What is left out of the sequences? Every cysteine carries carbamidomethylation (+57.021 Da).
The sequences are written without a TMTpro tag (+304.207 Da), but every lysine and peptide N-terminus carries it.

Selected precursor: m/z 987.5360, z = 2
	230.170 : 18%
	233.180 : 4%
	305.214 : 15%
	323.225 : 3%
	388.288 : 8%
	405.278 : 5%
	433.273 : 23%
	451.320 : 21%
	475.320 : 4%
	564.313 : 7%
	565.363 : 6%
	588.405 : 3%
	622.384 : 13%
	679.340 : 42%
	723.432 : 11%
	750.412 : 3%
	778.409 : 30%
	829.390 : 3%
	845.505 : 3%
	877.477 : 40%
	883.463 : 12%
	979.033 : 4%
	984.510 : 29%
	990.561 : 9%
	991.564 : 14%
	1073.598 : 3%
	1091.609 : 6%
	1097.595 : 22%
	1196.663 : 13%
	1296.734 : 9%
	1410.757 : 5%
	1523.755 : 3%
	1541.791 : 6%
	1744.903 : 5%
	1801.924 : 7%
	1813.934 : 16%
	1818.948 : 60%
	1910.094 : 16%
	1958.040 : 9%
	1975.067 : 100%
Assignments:
- 451.320: y1
- 565.363: y2
- 622.384: y3
- 723.432: y4
- 883.463: y5
- 984.510: y6
- 1097.595: y7
- 1196.663: y8
- 1410.757: y10
- 1541.791: y11
- 433.273: b1
- 564.313: b2
- 679.340: b3
- 778.409: b4
- 877.477: b5
- 990.561: b6
- 1091.609: b7
- 1523.755: b11
- 1073.598: b7-H2O
- 405.278: a1
- 750.412: a4
- 305.214: whole tag
What it could be:
1. QMDVVITCTGNK, probability 99%
PTMs: only the fixed ones
Share of listed intensity explained: 53%
Protein match: Adenosylhomocysteinase (AHCYL1, A0A9F5MTG7)
Taxon: Python bivittatus

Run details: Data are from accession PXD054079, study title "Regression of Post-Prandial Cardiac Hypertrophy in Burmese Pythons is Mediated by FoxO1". Source species: Python bivittatus. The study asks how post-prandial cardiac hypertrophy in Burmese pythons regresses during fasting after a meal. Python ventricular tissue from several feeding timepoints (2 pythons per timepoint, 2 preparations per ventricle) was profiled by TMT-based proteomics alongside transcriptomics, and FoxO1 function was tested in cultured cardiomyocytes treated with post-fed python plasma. Sample details: material: heart ventricle tissue; mixed: pooled feeding timepoints (TMT multiplex). Protease: trypsin. Instrument for these spectra: Q Exactive HF-X. Charge deconvolution was applied to those fragments whose charge was readable.